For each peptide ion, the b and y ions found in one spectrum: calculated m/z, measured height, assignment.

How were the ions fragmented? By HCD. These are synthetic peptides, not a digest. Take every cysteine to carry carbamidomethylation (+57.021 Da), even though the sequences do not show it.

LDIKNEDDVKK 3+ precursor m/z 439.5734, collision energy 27
147.1128	320	y1
187.6417	40	y3^2
229.1183	200	b2
245.1552	20	y4^2
275.2078	60	y2
374.2762	80	y3
424.2114	30	y7^2
488.2589	260	y8^2
489.3031	40	y4
544.8010	460	y9^2
602.3144	999	y10^2
604.3301	60	y5
733.3727	330	y6
847.4156	220	y7
943.4367	40	b8
975.5106	50	y8

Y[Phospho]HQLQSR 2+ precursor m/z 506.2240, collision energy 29
175.1190	90	y1
262.1510	70	y2
381.0959	749	b2
384.7092	589	y6^2
390.2096	220	y3
503.2936	490	y4
509.1544	290	b3
622.2385	110	b4
631.3522	999	y5
750.2971	60	b5

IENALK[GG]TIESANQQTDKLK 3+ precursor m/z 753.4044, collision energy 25
147.1128	60	y1
243.1339	500	b2
260.1969	50	y2
357.1768	180	b3
388.2918	90	y3
428.2140	200	b4
487.7669	40	y8^2
523.2855	30	y9^2
541.2980	110	b5
566.8015	90	y10^2
604.3665	30	y5
631.3228	90	y11^2
687.8648	60	y12^2
732.4250	50	y6
738.3887	390	y13^2
783.4359	60	b6
859.4576	539	y14^2
884.4836	40	b7
915.9996	440	y15^2
951.5182	390	y16^2
974.5266	70	y8
1008.5396	999	y17^2
1056.5502	40	b18^2
1073.0609	280	y18^2
1132.5957	60	y10
1261.6383	50	y11

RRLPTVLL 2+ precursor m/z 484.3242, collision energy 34
132.1019	232	y1
245.1860	534	y2
262.1768	35	b4^2
312.7007	476	b5^2
313.2095	209	b2
344.2544	23	y3
362.2348	801	b6^2
406.2737	46	y7^2
418.7769	999	b7^2
426.2935	81	b3
542.3548	105	y5
624.3940	35	b5
655.4389	46	y6
723.4624	244	b6
811.5400	35	y7
836.5465	58	b7

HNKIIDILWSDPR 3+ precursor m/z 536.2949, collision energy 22
272.1717	799	y2
330.6586	35	y5^2
361.2032	24	b6^2
387.1987	35	y3
417.7452	141	b7^2
474.2307	71	y4
474.2873	153	b8^2
567.3269	82	b9^2
606.3722	24	b5
660.3100	247	y5
668.3564	999	b11^2
721.3992	24	b6
773.3940	47	y6
834.4832	71	b7
947.5673	47	b8

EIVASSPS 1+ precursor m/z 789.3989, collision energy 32
203.1026	999	y2
243.1339	739	b2
290.1347	260	y3
342.2024	609	b3
413.2395	400	b4
448.2038	60	y5
500.2715	100	b5
587.3035	60	b6

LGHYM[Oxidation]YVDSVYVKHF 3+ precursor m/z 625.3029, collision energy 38
166.0863	110	y1
171.1128	10	b2
303.1452	999	y2
308.1717	280	b3
309.6389	50	b5^2
347.1896	70	y5^2
391.1705	30	b6^2
396.7238	10	y6^2
431.2401	240	y3
471.2350	140	b4
530.3085	120	y4
618.2704	270	b5
693.3719	180	y5
781.3338	220	b6
792.4403	20	y6
852.3979	20	y13^2
879.4723	30	y7
880.4022	40	b7
994.4993	40	y8
995.4291	50	b8
1082.4612	30	b9

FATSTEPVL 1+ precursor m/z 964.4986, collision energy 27
219.1128	90	b2
231.1703	130	y2
320.1605	150	b3
328.2231	999	y3
407.1925	40	b4
457.2657	130	y4
508.2402	70	b5
558.3134	20	y5
637.2828	290	b6
645.3454	20	y6
734.3356	50	b7
746.3931	30	y7
833.4039	70	b8

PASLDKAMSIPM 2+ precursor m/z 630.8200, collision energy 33
150.0583	30	y1
169.0972	70	b2
247.1111	999	y2
256.1292	40	b3
369.2133	10	b4
484.2402	50	b5
612.3351	40	b6
683.3723	40	b7
814.4128	30	b8
901.4448	50	b9
1014.5289	90	b10

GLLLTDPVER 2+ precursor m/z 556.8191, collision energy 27
171.1128	210	b2
175.1190	30	y1
284.1969	669	b3
397.2809	80	b4
415.2243	30	y7^2
471.7664	60	y8^2
498.3286	40	b5
500.2827	539	y4
613.3555	10	b6
615.3097	250	y5
716.3574	999	y6
829.4414	609	y7
942.5255	150	y8

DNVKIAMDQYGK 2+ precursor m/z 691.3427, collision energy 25
147.1128	100	y1
204.1343	110	y2
367.1976	80	y3
457.2405	519	b4
495.2562	100	y4
527.2735	40	y9^2
570.3246	160	b5
610.2831	120	y5
633.8292	170	y11^2
641.3617	60	b6
741.3236	240	y6
812.3607	999	y7
925.4448	839	y8
1178.5510	50	b10

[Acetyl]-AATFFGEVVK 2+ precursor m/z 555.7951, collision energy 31
147.1128	180	y1
185.0921	310	b2
246.1812	130	y2
286.1397	390	b3
345.2496	80	y3
413.2289	80	y7^2
433.2082	160	b4
463.7527	50	y8^2
474.2922	40	y4
531.3137	470	y5
580.2766	70	b5
637.2980	30	b6
678.3821	999	y6
766.3406	20	b7
825.4505	779	y7
926.4982	220	y8
997.5353	70	y9

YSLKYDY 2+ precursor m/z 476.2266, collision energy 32
182.0812	999	y1
251.1026	509	b2
297.1081	180	y2
460.1714	170	y3
492.2816	719	b4
588.2664	759	y4
655.3450	120	b5
701.3505	529	y5
770.3719	250	b6
788.3825	729	y6

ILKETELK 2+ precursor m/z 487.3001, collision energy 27
147.1128	110	y1
227.1754	240	b2
260.1969	280	y2
355.2704	10	b3
374.2160	400	y6^2
389.2395	10	y3
430.7580	380	y7^2
484.3130	40	b4
490.2871	90	y4
619.3297	280	y5
714.4033	150	b6
747.4247	999	y6
827.4873	50	b7
860.5088	290	y7